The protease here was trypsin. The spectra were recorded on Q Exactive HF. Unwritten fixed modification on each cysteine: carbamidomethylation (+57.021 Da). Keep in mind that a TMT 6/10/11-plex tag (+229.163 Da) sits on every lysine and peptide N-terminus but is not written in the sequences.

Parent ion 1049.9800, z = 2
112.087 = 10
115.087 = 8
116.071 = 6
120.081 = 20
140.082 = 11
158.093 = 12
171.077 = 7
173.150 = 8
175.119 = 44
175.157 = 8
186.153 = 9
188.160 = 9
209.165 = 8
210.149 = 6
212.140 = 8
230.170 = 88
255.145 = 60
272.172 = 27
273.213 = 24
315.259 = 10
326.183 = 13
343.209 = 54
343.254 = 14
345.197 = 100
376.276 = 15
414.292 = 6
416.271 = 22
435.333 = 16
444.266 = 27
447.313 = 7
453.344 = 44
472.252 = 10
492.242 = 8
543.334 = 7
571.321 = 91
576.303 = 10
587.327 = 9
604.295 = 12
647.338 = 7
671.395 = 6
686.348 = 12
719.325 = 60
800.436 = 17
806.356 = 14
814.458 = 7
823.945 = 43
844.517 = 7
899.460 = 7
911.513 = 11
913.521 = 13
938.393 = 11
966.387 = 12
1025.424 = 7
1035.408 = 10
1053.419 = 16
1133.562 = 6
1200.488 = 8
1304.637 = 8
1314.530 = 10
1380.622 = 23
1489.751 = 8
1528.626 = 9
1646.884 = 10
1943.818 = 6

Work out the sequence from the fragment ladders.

Neutral mass 2097.945 Da (precursor m/z 1049.9800, 2+).

We read the y series from the C-terminus, starting from water plus a proton (19.018):
y1 175.119: +156.101 = R
y2 272.172: +97.053 = P
y3 343.209: +71.037 = A
y4 472.252: +129.043 = E
y5 571.321: +99.069 = V
y6 686.348: +115.027 = D
y8 899.460: +213.112 = a gap that fits G + R, or N + V (order open)
y10 1133.562: +234.102 = a gap that fits A + Y, or F + S, or H + P (order open)
y12 1380.622: +247.060 = a gap that fits C(+57.02) + S (order open)
What remains between the final y ion and the whole peptide (MH+)? 718.33 = an unresolved gap

b ions: N-terminus first, starting mass one proton (1.007):
b1 345.197: +344.190 = D with the terminal +229.16
b2 444.266: +99.069 = V
b3 604.295: +160.029 = C(+57.02)
b4 719.325: +115.030 = D
b5 806.356: +87.031 = S
b6 966.387: +160.031 = C(+57.02)
b7 1053.419: +87.032 = S
b8 1200.488: +147.069 = F
b9 1314.530: +114.042 = N
b11 1528.626: +214.096 = a gap that fits D + V (order open)

Across the two ladders, b 1314.530 to the complement of y 686.348: 99.08 = V

The spectrum matches DVCDSCSFNVDVEAPR, whose calculated mass is 2097.930 Da.

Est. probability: 99%
Fragment assignments: 112.087 (Imm-R-NH3); 120.081 (Imm-F); 158.093 (y1-NH3); 175.119 (y1); 230.170 (cleaved tag); 255.145 (y2-NH3); 272.172 (y2); 326.183 (y3-NH3); 343.209 (y3); 345.197 (b1); 416.271 (a2); 444.266 (b2); 472.252 (y4); 571.321 (y5); 576.303 (a3); 604.295 (b3); 686.348 (y6); 719.325 (b4); 806.356 (b5); 899.460 (y8); 938.393 (a6); 966.387 (b6); 1025.424 (a7); 1035.408 (b7-H2O); 1053.419 (b7); 1133.562 (y10); 1200.488 (b8); 1314.530 (b9); 1380.622 (y12); 1528.626 (b11)